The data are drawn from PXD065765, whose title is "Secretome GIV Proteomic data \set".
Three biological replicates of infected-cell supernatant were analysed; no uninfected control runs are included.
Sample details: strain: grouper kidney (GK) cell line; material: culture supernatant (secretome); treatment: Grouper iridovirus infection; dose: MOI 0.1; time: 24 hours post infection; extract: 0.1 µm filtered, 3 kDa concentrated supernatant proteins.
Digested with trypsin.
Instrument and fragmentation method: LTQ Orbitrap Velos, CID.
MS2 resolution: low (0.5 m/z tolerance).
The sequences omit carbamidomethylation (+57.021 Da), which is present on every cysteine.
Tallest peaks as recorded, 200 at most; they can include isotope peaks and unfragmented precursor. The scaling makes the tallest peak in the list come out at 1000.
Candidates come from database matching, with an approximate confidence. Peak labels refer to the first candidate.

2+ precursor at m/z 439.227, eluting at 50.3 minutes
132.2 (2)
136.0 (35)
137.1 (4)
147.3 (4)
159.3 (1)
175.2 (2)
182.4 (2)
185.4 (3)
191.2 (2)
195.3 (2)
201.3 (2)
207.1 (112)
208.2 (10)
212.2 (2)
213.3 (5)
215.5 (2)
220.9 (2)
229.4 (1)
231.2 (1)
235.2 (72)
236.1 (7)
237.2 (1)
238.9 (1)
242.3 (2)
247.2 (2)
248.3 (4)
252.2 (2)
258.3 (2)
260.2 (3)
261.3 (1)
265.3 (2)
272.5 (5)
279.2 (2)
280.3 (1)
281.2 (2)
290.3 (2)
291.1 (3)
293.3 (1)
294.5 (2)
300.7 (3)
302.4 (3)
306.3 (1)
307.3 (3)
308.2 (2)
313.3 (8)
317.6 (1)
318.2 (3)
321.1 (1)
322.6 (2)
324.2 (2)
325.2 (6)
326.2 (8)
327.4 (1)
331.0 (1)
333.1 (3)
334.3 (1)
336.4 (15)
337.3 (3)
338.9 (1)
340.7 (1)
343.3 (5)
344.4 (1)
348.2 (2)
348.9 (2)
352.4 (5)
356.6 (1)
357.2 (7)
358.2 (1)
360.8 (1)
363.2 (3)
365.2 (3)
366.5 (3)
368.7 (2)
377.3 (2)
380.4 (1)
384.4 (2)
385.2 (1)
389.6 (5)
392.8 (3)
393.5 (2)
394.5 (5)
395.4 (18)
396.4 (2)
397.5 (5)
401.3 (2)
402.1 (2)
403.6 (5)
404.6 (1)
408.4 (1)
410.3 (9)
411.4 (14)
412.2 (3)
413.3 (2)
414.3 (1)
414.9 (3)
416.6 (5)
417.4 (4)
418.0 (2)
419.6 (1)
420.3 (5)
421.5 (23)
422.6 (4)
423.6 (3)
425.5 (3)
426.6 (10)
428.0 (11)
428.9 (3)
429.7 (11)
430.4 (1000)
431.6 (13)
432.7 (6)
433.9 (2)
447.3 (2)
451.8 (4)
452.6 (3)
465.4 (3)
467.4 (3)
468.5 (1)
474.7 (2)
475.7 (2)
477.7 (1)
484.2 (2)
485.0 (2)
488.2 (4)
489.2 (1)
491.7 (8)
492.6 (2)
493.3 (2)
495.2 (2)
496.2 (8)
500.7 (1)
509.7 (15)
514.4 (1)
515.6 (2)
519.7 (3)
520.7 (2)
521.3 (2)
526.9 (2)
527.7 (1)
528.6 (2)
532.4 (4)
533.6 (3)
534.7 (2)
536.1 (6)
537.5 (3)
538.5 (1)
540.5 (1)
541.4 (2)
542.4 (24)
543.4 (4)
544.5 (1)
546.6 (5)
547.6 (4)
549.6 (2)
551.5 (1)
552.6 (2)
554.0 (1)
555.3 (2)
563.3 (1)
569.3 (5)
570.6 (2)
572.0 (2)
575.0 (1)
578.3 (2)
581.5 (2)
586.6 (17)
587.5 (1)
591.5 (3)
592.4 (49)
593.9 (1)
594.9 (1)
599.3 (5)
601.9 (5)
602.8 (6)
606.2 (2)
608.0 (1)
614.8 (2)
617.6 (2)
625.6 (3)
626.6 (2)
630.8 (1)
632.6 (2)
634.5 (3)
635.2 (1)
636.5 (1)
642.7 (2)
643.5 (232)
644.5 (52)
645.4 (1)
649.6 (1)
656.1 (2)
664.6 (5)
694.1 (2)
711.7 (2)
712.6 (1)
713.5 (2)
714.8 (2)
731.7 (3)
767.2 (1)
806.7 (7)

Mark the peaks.
542.4 → y4
643.5 → y5 +T
235.2 → b2 +AY
207.1 → a2
430.4 → prec-H2O²⁺
136.0 → immonium Y
543.4 → y4 M+1
644.5 → y5 M+1

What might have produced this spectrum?
  AYTFFTK 90%